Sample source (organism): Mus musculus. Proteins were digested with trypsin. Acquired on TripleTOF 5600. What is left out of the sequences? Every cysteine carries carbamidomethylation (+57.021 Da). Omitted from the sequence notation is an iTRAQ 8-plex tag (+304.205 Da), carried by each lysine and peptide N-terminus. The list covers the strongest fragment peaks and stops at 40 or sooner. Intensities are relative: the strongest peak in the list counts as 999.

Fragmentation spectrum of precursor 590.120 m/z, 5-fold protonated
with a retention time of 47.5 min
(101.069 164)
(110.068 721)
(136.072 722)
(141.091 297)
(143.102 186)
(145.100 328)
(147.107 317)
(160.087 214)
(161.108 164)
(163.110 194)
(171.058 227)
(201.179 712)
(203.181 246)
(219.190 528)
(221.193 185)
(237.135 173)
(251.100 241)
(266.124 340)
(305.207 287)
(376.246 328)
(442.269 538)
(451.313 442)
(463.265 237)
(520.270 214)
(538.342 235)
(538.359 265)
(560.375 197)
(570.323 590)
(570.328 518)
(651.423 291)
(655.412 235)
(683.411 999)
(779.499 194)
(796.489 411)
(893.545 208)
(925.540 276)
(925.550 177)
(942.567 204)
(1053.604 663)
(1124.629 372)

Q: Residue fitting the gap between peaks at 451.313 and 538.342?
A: Observed 87.029, residue mass 87.032, matched to serine (S).

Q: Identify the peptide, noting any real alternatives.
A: HQILEQAVEDYAETVHQLSK - 0.99

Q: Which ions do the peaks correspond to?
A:
101.07	immonium Q
110.07	immonium H
136.07	immonium Y
442.27	b1
451.31	y1
463.27	b5(2+)
538.34	y2
570.33	b2
651.42	y3
655.41	a3
683.41	b3
779.50	y4
796.49	b4
925.54	b5
1053.60	b6
1124.63	b7

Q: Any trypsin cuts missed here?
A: No site was missed.

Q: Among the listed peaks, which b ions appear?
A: b1, b2, b3, b4, b5, b6 and b7.